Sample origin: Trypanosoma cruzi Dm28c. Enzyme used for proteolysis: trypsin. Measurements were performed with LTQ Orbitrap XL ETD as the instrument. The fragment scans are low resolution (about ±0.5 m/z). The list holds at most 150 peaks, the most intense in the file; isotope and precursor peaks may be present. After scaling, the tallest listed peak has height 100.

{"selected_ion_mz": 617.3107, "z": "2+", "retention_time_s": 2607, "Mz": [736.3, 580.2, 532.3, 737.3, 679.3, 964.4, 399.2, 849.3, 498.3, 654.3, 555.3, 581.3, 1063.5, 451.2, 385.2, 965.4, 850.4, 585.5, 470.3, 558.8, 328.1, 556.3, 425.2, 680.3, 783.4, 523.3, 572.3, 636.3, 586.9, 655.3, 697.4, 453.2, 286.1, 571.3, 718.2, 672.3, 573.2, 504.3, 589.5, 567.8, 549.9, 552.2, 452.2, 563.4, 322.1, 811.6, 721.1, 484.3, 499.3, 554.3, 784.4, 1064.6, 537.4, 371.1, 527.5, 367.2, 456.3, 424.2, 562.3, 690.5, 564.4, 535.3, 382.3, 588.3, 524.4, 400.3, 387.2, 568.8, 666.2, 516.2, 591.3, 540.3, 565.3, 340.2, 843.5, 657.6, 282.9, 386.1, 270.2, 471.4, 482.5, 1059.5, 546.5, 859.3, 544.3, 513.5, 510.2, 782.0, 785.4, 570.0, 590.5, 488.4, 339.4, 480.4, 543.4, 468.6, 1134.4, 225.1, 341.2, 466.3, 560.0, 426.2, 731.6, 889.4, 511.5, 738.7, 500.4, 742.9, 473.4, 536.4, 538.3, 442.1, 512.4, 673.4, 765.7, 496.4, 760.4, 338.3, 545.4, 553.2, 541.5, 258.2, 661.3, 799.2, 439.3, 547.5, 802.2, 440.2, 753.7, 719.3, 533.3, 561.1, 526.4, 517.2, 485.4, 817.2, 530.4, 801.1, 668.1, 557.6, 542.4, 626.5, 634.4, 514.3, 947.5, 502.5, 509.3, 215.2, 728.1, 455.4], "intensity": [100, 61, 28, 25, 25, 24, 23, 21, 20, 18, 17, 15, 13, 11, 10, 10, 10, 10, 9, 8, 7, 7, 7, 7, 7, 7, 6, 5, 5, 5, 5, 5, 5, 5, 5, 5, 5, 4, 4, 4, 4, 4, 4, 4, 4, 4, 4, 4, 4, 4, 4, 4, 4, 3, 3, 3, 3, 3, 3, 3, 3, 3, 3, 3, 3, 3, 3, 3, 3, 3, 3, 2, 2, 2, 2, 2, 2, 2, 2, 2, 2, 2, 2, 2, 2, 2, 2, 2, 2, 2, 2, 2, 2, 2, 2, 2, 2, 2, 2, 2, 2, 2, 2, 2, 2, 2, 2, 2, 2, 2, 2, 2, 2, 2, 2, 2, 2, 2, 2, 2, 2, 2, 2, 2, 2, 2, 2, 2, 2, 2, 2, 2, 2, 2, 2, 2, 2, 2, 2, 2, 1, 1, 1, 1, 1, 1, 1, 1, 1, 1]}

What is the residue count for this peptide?
11 residues in total.

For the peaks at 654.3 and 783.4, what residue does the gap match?
Observed difference: 129.1. Matching residue: glutamate (E). Residue mass: 129.0.

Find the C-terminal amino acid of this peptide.
Arginine, written R.

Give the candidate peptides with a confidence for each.
VAVDLGVEEM(ox)R (confidence 99%)

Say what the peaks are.
270.2: b3, 322.1: y2, 367.2: b4-H2O, 385.2: b4, 386.1: b4 13C, 451.2: y3, 452.2: y3 13C, 470.3: a5, 498.3: b5, 499.3: b5 13C, 532.3: y9²⁺, 555.3: b6, 556.3: b6 13C, 580.2: y4, 581.3: y4 13C, 636.3: b7-H2O, 654.3: b7, 655.3: b7 13C, 679.3: y5, 680.3: y5 13C, 718.2: y6-H2O, 719.3: y6-H2O 13C, 736.3: y6, 737.3: y6 13C, 783.4: b8, 784.4: b8 13C, 849.3: y7, 850.4: y7 13C, 964.4: y8, 965.4: y8 13C, 1059.5: b10, 1063.5: y9, 1064.6: y9 13C

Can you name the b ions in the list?
b3, b4, b5, b6, b7, b8 and b10.

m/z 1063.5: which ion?
m/z 1063.5 is identified as y9, representing the last 9 residues (VDLGVEEMR), charge 1+.

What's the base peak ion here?
You are looking at y6 at m/z 736.3, which corresponds to the last 6 residues (GVEEMR), charge 1+.

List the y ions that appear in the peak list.
y2, y3, y4, y5, y6, y7, y8 and y9.